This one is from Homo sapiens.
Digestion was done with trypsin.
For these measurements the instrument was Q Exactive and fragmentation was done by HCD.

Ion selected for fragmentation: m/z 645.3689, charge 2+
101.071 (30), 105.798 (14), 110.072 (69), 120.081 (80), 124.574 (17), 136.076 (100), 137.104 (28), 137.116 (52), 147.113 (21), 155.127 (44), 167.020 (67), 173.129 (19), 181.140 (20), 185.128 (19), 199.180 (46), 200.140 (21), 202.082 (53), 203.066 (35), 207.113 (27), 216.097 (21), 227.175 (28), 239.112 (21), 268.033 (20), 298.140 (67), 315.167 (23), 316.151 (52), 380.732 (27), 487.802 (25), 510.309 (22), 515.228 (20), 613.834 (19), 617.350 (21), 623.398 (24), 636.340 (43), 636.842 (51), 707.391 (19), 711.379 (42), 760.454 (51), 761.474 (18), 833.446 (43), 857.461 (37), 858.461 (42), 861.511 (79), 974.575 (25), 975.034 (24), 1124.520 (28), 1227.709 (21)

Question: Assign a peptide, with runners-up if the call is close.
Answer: DSLLTHIQNLK[Label:13C(6)15N(2)] (very strong)

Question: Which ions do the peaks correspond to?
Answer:
m/z 861.51: y7+
m/z 110.07: imm(H)
m/z 298.14: b3-H2O+
m/z 137.12: y1-H2O+
m/z 316.15: b3+
m/z 760.45: y6+
m/z 155.13: y1+
m/z 203.07: b2+
m/z 101.07: imm(Q)
m/z 380.73: y6++
m/z 487.80: y8++
m/z 623.40: y5+
m/z 510.31: y4+

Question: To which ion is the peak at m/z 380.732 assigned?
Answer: m/z 380.732 is y6++: the last 6 residues (HIQNLK), charge 2+.

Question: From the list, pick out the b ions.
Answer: b2 and b3.

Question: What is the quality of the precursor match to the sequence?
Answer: The calculated m/z comes out at 645.3688, for an error of +0.2 ppm.

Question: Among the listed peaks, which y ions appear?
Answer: y1, y4, y5, y6, y7 and y8.